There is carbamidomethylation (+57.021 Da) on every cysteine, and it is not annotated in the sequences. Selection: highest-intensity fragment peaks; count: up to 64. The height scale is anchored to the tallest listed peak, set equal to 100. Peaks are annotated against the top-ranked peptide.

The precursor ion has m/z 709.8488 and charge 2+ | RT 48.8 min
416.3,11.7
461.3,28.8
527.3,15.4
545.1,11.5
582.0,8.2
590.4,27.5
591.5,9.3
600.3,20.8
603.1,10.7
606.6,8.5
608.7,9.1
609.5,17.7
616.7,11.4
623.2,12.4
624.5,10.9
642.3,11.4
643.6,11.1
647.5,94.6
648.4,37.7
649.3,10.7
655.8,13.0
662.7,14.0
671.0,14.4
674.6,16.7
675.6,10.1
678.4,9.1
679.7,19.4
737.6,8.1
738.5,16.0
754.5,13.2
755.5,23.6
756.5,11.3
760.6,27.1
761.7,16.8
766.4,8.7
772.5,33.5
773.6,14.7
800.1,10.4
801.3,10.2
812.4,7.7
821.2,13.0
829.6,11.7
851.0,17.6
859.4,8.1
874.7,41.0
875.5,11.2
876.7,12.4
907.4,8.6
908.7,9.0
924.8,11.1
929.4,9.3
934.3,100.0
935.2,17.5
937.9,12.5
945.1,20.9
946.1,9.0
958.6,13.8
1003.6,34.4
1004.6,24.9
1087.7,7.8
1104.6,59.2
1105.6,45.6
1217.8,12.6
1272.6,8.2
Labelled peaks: y3+ (461.3) | y4+ (590.4) | y5+ (647.5) | y6+ (760.6) | y7+ (874.7) | y8+ (1003.6) | y9+ (1104.6) | y10+ (1217.8) | y10++ (609.5) | b4+ (416.3) | b7+ (772.5) | b8+ (829.6) | b9+ (958.6) | b11+ (1272.6) | y9-NH3+ (1087.7) | b5-H2O+ (527.3) | b7-H2O+ (754.5) | b7-NH3+ (755.5) | b8-NH3+ (812.4) | y4+ iso1 (591.5) | y5+ iso1 (648.4) | b7-NH3+ iso1 (756.5) | y6+ iso1 (761.7) | b7+ iso1 (773.6) | y7+ iso1 (875.5) | y8+ iso1 (1004.6) | y9+ iso1 (1105.6)
Candidate: SNITENIGEWQK
Certainty: 99%
Modified residues: none
Molecular formula: C61H95N17O22
Theoretical neutral mass: 1417.6838 Da
Error: -0.5 ppm
From protein: Dynein axonemal heavy chain 12 (DNAH12, A0A8V1ACC8)
Protein positions: 3287-3298
Taxon: Gallus gallus
Measured neutral mass: 1417.683 Da
Stretches of unproven order: S1-N2, W10-Q11

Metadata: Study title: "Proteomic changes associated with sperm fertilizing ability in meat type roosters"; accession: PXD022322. Organism: Gallus gallus. Sample conditions: material: spermatozoa. Proteolysis was carried out with trypsin. Instrument: LTQ Orbitrap Velos. Fragments were measured at unit resolution, so match them within 0.5 m/z.